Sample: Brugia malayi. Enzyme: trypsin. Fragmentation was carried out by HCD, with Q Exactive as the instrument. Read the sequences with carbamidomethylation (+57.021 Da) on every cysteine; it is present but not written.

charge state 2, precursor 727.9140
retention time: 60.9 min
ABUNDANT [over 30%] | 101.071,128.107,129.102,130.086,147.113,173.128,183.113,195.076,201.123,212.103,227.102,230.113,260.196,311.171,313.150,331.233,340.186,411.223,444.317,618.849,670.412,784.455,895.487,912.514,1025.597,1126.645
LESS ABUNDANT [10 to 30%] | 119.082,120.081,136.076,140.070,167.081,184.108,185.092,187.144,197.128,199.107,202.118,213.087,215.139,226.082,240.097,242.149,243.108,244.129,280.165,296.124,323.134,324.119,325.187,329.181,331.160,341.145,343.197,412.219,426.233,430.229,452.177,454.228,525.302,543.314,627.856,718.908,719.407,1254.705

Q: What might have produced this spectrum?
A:
* VTQTLQNPELALK [very high]

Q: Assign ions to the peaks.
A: y1 147.113, y2 260.196, y3 331.233, y4 444.317, y6 670.412, y7 784.455, y8 912.514, y9 1025.597, y10 1126.645, y11 1254.705, y11++ 627.856, b2 201.123, b3 329.181, b4 430.229, b5 543.314, y1-H2O 129.102, y1-NH3 130.086, y8-NH3 895.487, y11-H2O++ 618.849, b2-H2O 183.113, b3-H2O 311.171, b4-H2O 412.219, b5-H2O 525.302, a2 173.128, prec-H2O++ 718.908, prec-NH3++ 719.407, internal NP-CO 184.108, internal TL-CO 187.144, internal TL-H2O 197.128, internal PE-CO 199.107, internal TQ-CO 202.118, internal NP 212.103, internal TL 215.139, internal PE 227.102, internal TQ 230.113, internal LQ 242.149, internal QN 243.108, internal TQT-H2O 313.150, internal NPE-H2O 323.134, internal QTL-H2O 325.187, internal TQT 331.160, internal PEL 340.186, internal NPE 341.145, internal QTL 343.197, internal PELA 411.223, internal NPEL 454.228, immonium Q 101.071

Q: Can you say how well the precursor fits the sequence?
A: theoretical_mz=727.9143; error=-0.4 ppm.

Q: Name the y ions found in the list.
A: y1, y2, y3, y4, y6, y7, y8, y9, y10 and y11.